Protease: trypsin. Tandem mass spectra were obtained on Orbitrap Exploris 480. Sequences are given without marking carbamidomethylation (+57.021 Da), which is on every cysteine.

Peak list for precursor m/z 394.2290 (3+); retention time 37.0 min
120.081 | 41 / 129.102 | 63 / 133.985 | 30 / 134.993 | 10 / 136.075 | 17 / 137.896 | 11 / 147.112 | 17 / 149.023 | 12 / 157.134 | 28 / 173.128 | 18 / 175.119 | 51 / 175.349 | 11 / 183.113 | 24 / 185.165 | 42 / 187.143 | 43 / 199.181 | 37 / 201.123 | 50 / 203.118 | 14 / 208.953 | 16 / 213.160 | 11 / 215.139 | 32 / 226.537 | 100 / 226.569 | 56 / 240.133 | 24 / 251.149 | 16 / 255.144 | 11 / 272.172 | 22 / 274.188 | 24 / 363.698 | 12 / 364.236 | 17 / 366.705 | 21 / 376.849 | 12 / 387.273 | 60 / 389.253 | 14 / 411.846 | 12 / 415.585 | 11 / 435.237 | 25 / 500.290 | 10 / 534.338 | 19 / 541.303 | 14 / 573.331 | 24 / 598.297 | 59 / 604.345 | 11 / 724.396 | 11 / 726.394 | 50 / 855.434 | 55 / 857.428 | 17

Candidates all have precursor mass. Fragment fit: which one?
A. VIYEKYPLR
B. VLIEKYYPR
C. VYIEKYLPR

VLIEKYYPR, labeled B. The number of matched b and y ions is 3 for A, 9 for B and 3 for C.

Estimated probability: 0.99
Fragment matches: 175.119 (y1), 272.172 (y2), 435.237 (y3), 598.297 (y4), 726.394 (y5), 363.698 (y5^2+), 855.434 (y6), 541.303 (y8^2+), 213.160 (b2), 255.144 (y2-NH3), 185.165 (a2), 136.075 (imm(Y))